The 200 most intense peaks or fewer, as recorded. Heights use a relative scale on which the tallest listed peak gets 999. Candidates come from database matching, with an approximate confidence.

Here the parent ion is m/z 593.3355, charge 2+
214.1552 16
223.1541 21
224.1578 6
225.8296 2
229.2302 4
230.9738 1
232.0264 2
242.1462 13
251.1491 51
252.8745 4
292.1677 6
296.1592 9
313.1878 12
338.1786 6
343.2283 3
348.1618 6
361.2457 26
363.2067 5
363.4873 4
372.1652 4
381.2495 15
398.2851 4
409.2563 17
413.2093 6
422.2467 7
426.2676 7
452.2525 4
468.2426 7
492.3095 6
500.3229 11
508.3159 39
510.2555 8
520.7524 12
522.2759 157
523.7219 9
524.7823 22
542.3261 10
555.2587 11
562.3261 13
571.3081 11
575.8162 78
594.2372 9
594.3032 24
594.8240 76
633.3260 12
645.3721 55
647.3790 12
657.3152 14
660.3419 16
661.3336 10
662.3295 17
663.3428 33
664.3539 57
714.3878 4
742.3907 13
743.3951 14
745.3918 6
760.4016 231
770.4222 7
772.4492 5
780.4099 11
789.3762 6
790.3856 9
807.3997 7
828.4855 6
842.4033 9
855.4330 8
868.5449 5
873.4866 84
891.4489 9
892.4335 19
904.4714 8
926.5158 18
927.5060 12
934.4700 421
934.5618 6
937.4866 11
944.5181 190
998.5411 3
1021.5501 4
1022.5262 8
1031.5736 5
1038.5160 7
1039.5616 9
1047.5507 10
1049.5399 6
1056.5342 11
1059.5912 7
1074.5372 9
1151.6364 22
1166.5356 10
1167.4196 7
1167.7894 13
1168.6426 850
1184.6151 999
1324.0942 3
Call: QLALDHFK[hydroxyisobutyryl]K 90%
Modified residues: hydroxyisobutyrylation on K8 | Chemical formula: C55H88N14O15 | Monoisotopic mass: 1184.6554 Da | Precursor error: +0.9 ppm | Matched intensity: 19% | Cleavages seen: 7 of 8 | Protein: Atlastin-3 (Atl3, Q91YH5) | Species: Mus musculus | Order not shown by the fragments: Q1-L2
Annotated peaks:
m/z 214.16: a2
m/z 296.16: b3-NH3
m/z 313.19: b3
m/z 361.25: y2
m/z 426.27: b4
m/z 508.32: y3
m/z 645.37: y4
m/z 660.34: b6-H2O
m/z 661.33: b6-NH3
m/z 742.39: y5-H2O
m/z 760.40: y5
m/z 873.49: y6
m/z 926.52: y7-H2O
m/z 927.51: y7-NH3
m/z 944.52: y7
m/z 1021.55: b8-H2O
m/z 1022.53: b8-NH3
m/z 1039.56: b8

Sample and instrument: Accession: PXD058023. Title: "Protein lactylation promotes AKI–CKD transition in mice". Sample from Mus musculus. Sample details: material: kidney. Digestion enzyme: trypsin. Analysis was carried out on timsTOF Pro. Fragment m/z values are singly charged equivalents where a charge could be assigned, and as recorded otherwise.